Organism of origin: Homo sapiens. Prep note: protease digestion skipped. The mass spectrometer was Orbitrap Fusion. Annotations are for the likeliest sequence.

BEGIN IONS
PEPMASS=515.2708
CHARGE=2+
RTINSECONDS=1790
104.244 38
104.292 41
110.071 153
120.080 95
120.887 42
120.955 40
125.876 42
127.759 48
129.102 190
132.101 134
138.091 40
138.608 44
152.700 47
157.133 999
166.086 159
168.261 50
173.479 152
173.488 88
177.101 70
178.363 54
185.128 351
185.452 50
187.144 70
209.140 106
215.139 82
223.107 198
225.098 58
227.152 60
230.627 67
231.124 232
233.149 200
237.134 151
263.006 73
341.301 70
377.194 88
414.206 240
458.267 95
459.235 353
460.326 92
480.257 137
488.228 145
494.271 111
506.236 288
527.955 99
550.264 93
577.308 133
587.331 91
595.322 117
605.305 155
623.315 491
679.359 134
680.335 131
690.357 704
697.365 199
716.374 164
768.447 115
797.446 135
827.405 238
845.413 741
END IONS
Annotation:
166.09	y_1+ +F
223.11	y_2+ +G
459.24	y_4+ +HV
587.33	y_5+ +K
716.37	y_6+ +E
845.41	y_7+ +E
185.13	b_2+ +AL
827.41	y_7-H2O+
414.21	y_7-H2O++
690.36	b_6-H2O+
157.13	a_2+
209.14	int(HV-CO)
237.13	int(HV)
494.27	int(EKHV)
110.07	immonium H
120.08	immonium F
Top candidate: ALEEKHVGF - 99%
Molecular formula: C47H72N12O14 | Calculated monoisotopic mass: 1028.5291 Da | Mass error: -2.0 ppm | Share of listed intensity explained: 51% | Bonds covered: 6 of 8 | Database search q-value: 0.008 | Residues the ladder does not order: A1-L2, H6-V7